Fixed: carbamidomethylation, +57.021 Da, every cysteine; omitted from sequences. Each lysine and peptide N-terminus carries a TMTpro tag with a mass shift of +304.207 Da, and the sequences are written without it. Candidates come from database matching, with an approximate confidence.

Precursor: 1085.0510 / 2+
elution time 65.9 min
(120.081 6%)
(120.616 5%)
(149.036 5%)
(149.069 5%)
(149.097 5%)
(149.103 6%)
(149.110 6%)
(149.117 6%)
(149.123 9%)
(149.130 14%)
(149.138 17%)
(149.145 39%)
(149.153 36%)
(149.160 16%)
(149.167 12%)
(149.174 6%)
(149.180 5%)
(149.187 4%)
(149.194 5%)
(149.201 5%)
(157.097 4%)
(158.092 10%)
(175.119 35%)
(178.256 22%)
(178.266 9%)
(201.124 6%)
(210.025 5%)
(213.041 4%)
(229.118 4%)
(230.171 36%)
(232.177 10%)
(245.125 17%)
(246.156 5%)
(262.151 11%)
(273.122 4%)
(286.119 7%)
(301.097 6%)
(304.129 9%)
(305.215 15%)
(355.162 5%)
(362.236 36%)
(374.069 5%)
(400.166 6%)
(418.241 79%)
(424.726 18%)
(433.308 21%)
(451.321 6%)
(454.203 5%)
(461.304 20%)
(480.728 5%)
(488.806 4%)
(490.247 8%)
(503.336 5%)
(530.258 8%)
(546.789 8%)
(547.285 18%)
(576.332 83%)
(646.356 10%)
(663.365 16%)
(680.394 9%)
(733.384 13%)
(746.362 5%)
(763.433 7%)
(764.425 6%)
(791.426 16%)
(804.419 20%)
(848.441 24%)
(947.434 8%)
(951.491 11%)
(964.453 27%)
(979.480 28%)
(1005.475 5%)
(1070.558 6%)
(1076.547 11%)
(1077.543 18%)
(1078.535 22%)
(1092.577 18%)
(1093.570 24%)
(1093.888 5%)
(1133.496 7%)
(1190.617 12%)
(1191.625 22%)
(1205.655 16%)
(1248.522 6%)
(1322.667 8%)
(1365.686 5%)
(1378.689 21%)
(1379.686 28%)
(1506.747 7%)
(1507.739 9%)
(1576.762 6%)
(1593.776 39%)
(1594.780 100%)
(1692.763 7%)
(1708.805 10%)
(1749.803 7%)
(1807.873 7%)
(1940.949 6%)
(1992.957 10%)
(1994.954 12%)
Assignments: 175.119: y1, 262.151: y2, 418.241: y4, 547.285: y5, 646.356: y6, 733.384: y7, 804.419: y8, 964.453: y9, 1077.543: y10, 1190.617: y11, 1378.689: y13, 1506.747: y14, 1593.776: y15, 1708.805: y16, 1807.873: y17, 362.236: b1, 461.304: b2, 576.332: b3, 663.365: b4, 791.426: b5, 848.441: b6, 979.480: b7, 1092.577: b8, 1205.655: b9, 1365.686: b10, 158.092: y1-17, 245.125: y2-17, 530.258: y5-17, 947.434: y9-17, 1576.762: y15-17, 433.308: a2, 763.433: a5, 951.491: a7, 1076.547: p-17^2+, 157.097: GV internal, 201.124: VE-28 internal, 229.118: VE internal, 273.122: SQG internal, 305.215: tag ion, 1379.686: y13 isotope, 1507.739: y14 isotope
Assignment: GVDSQGMLLCASVEGVSR
Probability: 99%
Could also be: none found
PTMs: only the fixed ones
Chemical formula: C83[13C]7H154N24[15N]2O31S2
Precursor error: -0.7 ppm
Share of listed intensity explained: 53%
Backbone bonds with an ion: 16 of 17
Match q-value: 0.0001
Protein: Tyrosine--tRNA ligase, cytoplasmic (Yars1, Q91WQ3)
Taxon: Mus musculus
Observed mass: 2168.087 Da

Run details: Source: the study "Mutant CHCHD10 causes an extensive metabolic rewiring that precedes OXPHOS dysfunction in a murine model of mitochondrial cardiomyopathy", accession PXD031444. Sample origin: Mus musculus. Sample details: material: heart. Cleaved with trypsin. Acquired on Orbitrap Fusion Lumos with HCD.